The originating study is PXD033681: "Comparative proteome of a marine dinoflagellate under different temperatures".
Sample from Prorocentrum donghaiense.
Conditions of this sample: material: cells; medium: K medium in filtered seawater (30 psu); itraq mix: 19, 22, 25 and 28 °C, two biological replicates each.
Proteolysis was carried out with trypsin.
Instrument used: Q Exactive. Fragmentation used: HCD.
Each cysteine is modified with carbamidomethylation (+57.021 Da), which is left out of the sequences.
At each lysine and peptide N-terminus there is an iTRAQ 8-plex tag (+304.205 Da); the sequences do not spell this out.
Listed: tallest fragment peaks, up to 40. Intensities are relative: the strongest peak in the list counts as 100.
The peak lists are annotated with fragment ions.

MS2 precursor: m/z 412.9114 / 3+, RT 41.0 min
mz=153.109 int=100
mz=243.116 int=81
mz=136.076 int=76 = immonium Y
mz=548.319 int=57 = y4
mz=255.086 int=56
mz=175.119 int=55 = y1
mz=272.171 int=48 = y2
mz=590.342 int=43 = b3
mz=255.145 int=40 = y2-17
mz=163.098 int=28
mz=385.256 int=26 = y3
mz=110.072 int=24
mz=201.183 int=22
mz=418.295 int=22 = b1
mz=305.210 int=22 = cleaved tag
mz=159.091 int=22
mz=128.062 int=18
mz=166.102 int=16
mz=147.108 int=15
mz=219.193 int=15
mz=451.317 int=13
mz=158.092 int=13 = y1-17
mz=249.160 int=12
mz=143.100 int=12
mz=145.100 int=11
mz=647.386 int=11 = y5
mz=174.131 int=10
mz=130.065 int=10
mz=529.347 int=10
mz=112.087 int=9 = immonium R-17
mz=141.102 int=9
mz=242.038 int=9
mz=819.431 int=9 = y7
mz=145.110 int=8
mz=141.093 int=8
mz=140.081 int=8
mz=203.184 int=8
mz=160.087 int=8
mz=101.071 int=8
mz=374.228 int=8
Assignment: IGDVYLPR [50%] or IGDVYIPR [50%]
Mass alone cannot separate the I and L versions.
Precursor neutral mass: 1235.712 Da